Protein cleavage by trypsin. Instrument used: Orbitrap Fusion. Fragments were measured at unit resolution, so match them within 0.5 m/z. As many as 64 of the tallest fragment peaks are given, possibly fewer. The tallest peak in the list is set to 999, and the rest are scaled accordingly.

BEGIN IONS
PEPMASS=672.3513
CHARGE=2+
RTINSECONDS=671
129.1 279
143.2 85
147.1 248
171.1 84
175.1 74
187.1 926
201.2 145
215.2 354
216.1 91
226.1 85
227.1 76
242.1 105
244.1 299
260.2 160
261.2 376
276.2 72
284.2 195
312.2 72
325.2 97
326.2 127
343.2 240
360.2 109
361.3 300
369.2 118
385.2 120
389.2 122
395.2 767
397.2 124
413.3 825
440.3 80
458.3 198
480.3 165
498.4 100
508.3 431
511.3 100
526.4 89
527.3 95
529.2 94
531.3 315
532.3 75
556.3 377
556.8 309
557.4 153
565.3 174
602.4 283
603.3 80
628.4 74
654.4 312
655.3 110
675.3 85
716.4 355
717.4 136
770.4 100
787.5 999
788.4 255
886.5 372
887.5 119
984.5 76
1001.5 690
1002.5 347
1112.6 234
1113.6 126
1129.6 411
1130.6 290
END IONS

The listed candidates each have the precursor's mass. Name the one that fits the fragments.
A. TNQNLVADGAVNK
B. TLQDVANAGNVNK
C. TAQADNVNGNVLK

B, which is TLQDVANAGNVNK.

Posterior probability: 99%
Peaks accounted for: 129.1 is y1-H2O; 147.1 is y1; 187.1 is a2; 215.2 is b2; 244.1 is y2-NH3; 261.2 is y2; 325.2 is b3-H2O; 326.2 is b3-NH3; 343.2 is b3; 360.2 is y3; 440.3 is b4-H2O; 458.3 is b4; 529.2 is a5; 531.3 is y5; 532.3 is y5 isotope; 557.4 is b5; 565.3 is y11^2; 602.4 is y6; 603.3 is y6 isotope; 628.4 is b6; 716.4 is y7; 717.4 is y7 isotope; 770.4 is y8-NH3; 787.5 is y8; 788.4 is y8 isotope; 886.5 is y9; 887.5 is y9 isotope; 1001.5 is y10; 1002.5 is y10 isotope; 1112.6 is y11-NH3; 1113.6 is y11-NH3 isotope; 1129.6 is y11; 1130.6 is y11 isotope